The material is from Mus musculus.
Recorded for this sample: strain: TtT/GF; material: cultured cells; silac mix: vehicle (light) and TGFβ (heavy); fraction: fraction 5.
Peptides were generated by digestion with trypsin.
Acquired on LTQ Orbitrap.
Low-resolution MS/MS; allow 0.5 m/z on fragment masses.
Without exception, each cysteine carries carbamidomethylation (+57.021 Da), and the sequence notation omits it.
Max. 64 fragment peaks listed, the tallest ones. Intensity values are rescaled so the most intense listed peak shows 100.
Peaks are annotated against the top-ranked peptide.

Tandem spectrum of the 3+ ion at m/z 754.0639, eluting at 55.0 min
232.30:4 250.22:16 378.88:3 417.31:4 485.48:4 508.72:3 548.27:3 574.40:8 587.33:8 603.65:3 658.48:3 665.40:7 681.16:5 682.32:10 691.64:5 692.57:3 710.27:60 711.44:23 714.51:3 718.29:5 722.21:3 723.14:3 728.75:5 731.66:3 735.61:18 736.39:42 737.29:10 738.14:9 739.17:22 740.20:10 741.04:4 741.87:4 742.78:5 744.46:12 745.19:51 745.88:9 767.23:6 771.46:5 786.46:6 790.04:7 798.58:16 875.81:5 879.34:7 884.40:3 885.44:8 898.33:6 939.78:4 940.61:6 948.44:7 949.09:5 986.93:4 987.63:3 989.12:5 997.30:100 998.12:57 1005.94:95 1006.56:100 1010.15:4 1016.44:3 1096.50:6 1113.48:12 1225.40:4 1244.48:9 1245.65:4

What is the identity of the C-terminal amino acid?
The residue is lysine (K).

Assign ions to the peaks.
y2 at 250.22 | y6 at 665.40 | y8 at 879.34 | y9 at 1016.44 | y9^2+ at 508.72 | y18^2+ at 1010.15 | b7 at 786.46 | b8 at 885.44 | b10 at 1113.48 | b11 at 1244.48 | b14^2+ at 798.58 | b16^2+ at 884.40 | b17^2+ at 948.44 | b18^2+ at 1005.94 | b12-H2O^2+ at 682.32 | b18-H2O^2+ or b18-NH3^2+ at 997.30 | b11 M+1 at 1245.65

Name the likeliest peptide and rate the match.
1. QLVAR[+6.0201]PDVVEMHDVTAQDPK[+6.0201] (firm)

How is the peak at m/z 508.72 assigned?
m/z 508.72: y9^2+, the last 9 residues (HDVTAQDPK), charge 2+.

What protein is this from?
Splicing factor 3B subunit 2 (Sf3b2, Q3UJB0), residues 450 to 469.